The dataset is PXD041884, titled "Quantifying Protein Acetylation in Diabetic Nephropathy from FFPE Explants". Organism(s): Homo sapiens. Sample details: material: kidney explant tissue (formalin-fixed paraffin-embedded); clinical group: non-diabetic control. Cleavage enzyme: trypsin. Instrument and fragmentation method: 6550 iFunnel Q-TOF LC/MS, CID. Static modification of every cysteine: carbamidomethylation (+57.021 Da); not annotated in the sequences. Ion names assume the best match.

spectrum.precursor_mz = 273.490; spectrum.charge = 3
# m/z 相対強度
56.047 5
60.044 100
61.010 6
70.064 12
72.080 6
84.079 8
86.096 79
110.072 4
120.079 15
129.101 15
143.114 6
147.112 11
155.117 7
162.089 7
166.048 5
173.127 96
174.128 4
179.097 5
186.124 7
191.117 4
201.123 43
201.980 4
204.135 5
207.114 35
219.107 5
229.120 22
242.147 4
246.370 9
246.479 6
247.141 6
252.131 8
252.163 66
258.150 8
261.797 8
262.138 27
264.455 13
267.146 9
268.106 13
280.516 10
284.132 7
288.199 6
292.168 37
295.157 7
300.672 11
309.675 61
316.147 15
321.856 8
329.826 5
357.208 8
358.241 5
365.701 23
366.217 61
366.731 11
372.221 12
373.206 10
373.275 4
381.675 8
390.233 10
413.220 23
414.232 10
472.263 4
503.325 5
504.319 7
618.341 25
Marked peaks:
* 147.112 = y1
* 262.138 = y2
* 390.233 = y3
* 252.163 = y4²⁺
* 618.341 = y5
* 309.675 = y5²⁺
* 366.217 = y6²⁺
* 201.123 = b2
* 316.147 = b3
* 129.101 = y1-H2O
* 372.221 = y3-H2O
* 373.206 = y3-NH3
* 300.672 = y5-H2O²⁺
* 357.208 = y6-H2O²⁺
* 60.044 = a1
* 173.127 = a2
* 84.079 = immonium K-NH3
* 86.096 = immonium L/I
Assignment: SIDLKDK - 90%
Mods: none | Theoretical neutral mass: 817.4545 Da | Intensity explained: 61% | Backbone bonds with an ion: 6 of 6 | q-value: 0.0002 | Observed mass: 817.448 Da | Residues the ladder does not order: none